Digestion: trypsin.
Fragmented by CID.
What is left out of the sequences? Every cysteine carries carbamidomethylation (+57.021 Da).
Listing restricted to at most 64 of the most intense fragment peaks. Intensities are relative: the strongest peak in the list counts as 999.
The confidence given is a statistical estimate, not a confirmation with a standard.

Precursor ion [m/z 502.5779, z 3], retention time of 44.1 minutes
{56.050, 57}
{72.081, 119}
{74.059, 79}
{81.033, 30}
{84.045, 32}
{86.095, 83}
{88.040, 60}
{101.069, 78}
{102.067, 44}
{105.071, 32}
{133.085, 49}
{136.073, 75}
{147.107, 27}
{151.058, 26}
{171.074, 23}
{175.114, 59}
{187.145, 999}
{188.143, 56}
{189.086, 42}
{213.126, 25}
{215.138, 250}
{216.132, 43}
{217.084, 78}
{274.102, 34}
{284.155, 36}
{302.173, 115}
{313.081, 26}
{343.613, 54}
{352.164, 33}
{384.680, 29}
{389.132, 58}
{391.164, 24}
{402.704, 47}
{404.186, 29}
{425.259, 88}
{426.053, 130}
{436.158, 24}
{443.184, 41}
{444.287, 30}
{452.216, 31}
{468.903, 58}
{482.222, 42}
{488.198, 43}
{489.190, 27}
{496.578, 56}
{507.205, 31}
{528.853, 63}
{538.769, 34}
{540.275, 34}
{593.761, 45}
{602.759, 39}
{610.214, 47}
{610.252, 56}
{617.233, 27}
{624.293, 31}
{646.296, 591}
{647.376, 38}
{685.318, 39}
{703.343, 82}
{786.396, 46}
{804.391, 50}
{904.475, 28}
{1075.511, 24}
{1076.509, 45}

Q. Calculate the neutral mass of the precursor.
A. M = (m/z − 1.00728) × 3 = 1504.712 Da.

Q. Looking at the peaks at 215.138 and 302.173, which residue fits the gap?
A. The residue mass of serine (S) is 87.032, which matches the gap of 87.035.

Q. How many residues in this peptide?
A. 13 residues long.

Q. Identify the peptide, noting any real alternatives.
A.
- TISEGDVTYDLHR: 0.99

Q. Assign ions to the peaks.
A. [(425.259, "y3"), (540.275, "y4"), (703.343, "y5"), (804.391, "y6"), (402.704, "y6 2+"), (1075.511, "y9"), (646.296, "y11 2+"), (215.138, "b2"), (302.173, "b3"), (786.396, "y6-H2O"), (284.155, "b3-H2O"), (74.059, "a1"), (187.145, "a2"), (496.578, "precursor-H2O 3+"), (274.102, "internal SEG"), (72.081, "imm V"), (84.045, "imm E-H2O"), (86.095, "imm L/I"), (88.040, "imm D"), (136.073, "imm Y")]